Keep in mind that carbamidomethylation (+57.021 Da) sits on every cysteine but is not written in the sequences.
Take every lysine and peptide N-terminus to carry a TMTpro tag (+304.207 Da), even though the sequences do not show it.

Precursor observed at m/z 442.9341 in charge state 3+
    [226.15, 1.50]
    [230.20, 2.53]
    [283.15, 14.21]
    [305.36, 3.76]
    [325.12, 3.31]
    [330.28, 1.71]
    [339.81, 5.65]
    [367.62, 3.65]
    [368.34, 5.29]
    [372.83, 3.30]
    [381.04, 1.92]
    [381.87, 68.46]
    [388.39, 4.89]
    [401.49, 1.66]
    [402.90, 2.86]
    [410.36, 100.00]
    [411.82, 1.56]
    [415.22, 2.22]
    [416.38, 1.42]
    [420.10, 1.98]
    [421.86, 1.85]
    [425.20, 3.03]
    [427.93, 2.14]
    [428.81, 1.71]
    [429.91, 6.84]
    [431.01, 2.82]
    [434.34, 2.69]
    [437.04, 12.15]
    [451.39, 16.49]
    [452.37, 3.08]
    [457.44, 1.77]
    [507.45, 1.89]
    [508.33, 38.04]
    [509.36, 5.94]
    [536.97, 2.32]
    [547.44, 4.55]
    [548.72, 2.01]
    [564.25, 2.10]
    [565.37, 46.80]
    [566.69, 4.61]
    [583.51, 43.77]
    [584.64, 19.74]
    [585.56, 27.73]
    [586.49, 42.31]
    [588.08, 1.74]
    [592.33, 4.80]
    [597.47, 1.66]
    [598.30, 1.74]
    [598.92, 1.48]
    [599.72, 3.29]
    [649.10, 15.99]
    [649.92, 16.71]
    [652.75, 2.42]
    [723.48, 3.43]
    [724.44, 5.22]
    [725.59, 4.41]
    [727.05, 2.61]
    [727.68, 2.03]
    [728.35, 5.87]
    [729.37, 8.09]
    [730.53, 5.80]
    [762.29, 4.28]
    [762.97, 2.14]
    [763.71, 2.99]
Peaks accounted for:
451.39  y1+ +K
508.33  y2+ +G
565.37  y3+ +G
283.15  y3++
339.81  y4++ +L
368.34  y5++ +G
592.33  b3+ +DTA
381.87  b5++ +GL
410.36  b6++ +G
434.34  y1-NH3+
437.04  parent-H2O+++
452.37  y1+ iso1
509.36  y2+ iso1
Interpretation: DTAGLGGK
How sure: 99%
Modifications: only the fixed ones | Chemical formula: C45[13C]14H101N11[15N]4O18 | Precursor mass error: +0.3 ppm | Matched intensity: 52% | Backbone bonds with an ion: 5 of 7 | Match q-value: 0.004 | Organism: Mus musculus | Neutral mass: 1325.780 Da

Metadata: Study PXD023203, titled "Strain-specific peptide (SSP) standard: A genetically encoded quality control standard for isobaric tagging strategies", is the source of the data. This one is from Mus musculus. Conditions of this sample: material: liver; mixed channels: liver from 8 mouse strains (129S1/SvImJ, A/J, C57BL/6J, CAST/EiJ, NOD/ShiLtJ, NZO/HlLtJ, PWK/PhJ, WSB/EiJ). Protein digestion was performed with trypsin. Instrument and fragmentation method: Orbitrap Eclipse, CID. Fragments were measured at unit resolution, so match them within 0.5 m/z.